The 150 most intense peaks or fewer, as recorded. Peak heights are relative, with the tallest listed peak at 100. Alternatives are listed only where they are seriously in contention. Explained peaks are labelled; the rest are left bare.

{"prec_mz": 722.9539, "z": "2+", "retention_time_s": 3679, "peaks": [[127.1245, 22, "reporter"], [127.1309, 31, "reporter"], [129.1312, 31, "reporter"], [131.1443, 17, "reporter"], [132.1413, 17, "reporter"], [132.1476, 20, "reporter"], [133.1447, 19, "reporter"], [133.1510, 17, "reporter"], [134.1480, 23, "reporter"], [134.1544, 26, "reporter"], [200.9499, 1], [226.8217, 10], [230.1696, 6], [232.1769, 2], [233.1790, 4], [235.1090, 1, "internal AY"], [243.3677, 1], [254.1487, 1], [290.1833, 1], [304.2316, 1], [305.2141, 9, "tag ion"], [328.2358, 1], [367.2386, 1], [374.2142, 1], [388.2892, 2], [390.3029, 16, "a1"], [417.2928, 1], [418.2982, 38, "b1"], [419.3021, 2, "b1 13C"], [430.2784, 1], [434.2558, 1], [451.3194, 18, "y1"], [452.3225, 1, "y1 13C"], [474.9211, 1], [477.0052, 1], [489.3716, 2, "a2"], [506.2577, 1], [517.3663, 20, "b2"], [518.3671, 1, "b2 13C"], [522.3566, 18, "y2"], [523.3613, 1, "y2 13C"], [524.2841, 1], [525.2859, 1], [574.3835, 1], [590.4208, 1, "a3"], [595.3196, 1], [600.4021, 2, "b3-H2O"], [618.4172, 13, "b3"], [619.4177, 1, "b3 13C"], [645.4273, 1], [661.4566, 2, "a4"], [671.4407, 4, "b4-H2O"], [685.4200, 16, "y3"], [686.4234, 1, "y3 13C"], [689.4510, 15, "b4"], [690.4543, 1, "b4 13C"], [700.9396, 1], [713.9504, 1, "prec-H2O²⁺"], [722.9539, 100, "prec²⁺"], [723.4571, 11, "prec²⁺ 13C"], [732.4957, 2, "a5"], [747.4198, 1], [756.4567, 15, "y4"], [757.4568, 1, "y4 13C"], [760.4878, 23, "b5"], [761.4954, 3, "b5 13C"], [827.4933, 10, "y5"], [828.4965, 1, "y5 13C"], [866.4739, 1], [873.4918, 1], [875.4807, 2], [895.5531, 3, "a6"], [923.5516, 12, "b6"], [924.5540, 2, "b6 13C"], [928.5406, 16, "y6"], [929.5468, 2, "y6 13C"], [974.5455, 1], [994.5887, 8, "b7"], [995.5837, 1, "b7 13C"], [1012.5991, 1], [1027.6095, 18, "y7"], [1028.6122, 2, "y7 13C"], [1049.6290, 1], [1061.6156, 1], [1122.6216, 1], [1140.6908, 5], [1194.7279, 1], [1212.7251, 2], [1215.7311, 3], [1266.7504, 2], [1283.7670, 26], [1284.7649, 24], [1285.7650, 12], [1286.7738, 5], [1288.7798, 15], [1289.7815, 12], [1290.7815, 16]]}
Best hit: [+304.2071]-IVTAAYAK[+304.2071] 0.99
Modified residues: a TMTpro tag on the N-terminus and a TMTpro tag on K8 | Calculated monoisotopic mass: 1443.8946 Da | Error: -1.0 ppm | Backbone bonds with an ion: 7 of 7 | Protein match: Putative pilus assembly transmembrane protein (PilQ, Q6MRH2) | Protein positions: 76-83 | Order not shown by the fragments: none

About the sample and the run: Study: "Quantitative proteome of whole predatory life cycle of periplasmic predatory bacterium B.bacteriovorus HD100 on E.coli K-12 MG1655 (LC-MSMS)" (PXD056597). Taxonomy: Bdellovibrio bacteriovorus HD100. Sample conditions: strain: HD100 and K-12 MG1655; material: cell pellet; genotype: wild type; medium: Ca/HEPES buffer. The protease here was trypsin. The measurements were made on Orbitrap Fusion Lumos.